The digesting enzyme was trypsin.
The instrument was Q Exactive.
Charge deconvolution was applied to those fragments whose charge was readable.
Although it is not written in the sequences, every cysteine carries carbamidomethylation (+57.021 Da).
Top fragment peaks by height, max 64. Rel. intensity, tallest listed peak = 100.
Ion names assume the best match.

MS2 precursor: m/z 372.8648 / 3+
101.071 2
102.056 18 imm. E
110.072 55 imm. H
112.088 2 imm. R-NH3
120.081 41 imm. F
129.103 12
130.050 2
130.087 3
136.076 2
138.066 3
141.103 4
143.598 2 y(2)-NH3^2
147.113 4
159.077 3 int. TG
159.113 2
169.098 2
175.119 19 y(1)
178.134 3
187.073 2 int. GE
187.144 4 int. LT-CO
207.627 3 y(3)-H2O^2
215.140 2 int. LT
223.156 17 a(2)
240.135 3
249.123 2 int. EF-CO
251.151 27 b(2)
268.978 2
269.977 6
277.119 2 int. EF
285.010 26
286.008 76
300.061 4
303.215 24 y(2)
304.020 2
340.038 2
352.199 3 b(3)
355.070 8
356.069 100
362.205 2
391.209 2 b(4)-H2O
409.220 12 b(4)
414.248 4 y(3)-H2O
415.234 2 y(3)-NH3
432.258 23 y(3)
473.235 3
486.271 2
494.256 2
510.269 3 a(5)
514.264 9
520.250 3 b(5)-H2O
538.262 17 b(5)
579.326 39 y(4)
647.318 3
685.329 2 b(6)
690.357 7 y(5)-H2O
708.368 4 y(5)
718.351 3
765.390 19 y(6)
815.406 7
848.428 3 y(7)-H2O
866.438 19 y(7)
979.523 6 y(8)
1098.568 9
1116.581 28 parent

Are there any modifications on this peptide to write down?
No, none to report.

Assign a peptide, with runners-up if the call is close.
HLTGEFEKR (0.99)

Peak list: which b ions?
b2, b3, b4, b5 and b6.

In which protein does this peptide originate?
GTP-binding nuclear protein (Tb03.27F10.90, Q57WZ3), residues 32 to 40.